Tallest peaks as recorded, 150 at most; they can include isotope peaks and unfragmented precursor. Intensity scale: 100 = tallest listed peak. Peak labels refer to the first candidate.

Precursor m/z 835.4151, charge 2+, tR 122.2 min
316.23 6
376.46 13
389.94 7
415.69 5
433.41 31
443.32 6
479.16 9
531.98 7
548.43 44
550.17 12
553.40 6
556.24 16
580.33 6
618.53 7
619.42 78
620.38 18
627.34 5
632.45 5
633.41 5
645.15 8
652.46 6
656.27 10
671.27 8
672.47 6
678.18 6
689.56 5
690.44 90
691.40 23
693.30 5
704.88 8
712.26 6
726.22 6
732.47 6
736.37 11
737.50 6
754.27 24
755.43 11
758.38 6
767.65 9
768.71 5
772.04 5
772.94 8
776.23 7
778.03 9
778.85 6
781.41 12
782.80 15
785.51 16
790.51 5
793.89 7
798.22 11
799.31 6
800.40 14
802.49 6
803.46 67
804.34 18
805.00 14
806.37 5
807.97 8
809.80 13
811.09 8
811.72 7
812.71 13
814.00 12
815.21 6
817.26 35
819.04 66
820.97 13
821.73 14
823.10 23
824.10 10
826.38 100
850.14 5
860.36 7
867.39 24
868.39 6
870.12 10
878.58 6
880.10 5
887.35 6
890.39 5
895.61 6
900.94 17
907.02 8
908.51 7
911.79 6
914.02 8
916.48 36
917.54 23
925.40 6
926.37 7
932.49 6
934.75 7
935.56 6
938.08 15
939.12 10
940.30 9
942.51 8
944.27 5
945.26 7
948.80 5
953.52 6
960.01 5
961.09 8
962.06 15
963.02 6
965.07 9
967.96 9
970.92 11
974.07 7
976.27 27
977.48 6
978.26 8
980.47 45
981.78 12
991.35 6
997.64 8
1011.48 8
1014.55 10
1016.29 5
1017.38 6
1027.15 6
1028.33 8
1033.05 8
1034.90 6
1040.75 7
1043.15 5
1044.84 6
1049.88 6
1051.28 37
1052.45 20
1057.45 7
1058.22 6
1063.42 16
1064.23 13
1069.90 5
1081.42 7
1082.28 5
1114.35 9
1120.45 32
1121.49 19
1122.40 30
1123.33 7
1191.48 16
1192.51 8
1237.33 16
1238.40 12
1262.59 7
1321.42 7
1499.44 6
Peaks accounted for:
precursor-H2O++	826.38
y5+	690.44
y4+	619.42
y6+	803.46
b9+	980.47
y3+	548.43
b10+	1051.28
y7+	916.48
y9+	1120.45
y2+	433.41
b11+	1122.40
b7+	754.27
b8+	867.39
y7+ 13C	917.54
y5+ 13C	691.40
b10+ 13C	1052.45
y9+ 13C	1121.49
y6+ 13C	804.34
y4+ 13C	620.38
y10+	1191.48
y6-H2O+	785.51
y8+	1063.42
y1+	376.46
y8+ 13C	1064.23
b5+	550.17
b7-H2O+	736.37
b7+ 13C	755.43
b4+	479.16
y10+ 13C	1192.51
b11+ 13C	1123.33
b8+ 13C	868.39
b7-H2O+ 13C	737.50
Proposed sequence: C[Carbamidomethyl]SC[Carbamidomethyl]AAGFLLAADGK[TMT6plex]
Probability correct: 99%
Alternative assignments: none found
Chemical formula: C68[13C]4H117N18[15N]O22S2; Monoisotopic mass: 1668.8167 Da; Mass error: -0.6 ppm; Matched intensity: 47%; Order not shown by the fragments: C1-A4

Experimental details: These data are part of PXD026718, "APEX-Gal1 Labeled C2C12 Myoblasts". The biological source of the sample is Mus musculus. Recorded for this sample: strain: C2C12; material: myoblast cells; treatment: APEX-galectin-1 proximity labeling; extract: streptavidin enrichment of biotinylated proteins. The proteins had been digested by trypsin. Fragmentation: CID; instrument: Orbitrap Fusion. Fragment masses are of low resolution, good to about 0.5 m/z.